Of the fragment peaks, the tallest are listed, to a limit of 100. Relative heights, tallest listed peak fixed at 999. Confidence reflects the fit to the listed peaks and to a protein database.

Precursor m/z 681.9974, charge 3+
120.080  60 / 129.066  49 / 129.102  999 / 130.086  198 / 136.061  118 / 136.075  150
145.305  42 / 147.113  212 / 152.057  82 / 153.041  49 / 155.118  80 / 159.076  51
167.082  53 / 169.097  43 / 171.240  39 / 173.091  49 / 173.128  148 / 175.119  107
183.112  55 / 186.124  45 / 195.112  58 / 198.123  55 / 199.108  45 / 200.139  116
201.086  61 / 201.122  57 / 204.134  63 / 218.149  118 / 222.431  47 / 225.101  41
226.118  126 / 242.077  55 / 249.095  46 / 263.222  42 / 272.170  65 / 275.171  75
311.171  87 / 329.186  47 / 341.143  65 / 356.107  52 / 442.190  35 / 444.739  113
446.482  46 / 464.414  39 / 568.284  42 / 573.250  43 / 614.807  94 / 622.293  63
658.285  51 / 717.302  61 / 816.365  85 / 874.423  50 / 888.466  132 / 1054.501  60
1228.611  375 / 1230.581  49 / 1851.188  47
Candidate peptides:
1. KAEEDSGVPQDARAPSMGAK, 90%
Calculated monoisotopic mass: 2042.9691 Da; Mass error: +0.6 ppm; Intensity explained: 55%; Bonds covered: 8 of 19; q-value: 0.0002; Observed mass: 2042.970 Da; Order taken from the database: K1-A2, E3-D5, S6-G7, P9-D11, A12-M17
Fragment annotation: y1-H2O (129.10), y1-NH3 (130.09), y1 (147.11), b2-NH3 (183.11), b2 (200.14), y2-NH3 (201.12), y2 (218.15), y3 (275.17), b3-H2O (311.17), int(PQD) (341.14), y9++ (444.74), int(PQDAR) (568.28), b5 (573.25), y12++ (614.81), b7 (717.30), b8 (816.37), y9 (888.47), y12 (1228.61)

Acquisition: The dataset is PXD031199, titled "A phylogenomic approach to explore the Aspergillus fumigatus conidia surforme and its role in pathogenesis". Recorded for this sample: material: conidial surface peptides (trypsin shaving); medium: potato dextrose agar. Protease used: trypsin. MS/MS acquired on Q Exactive HF.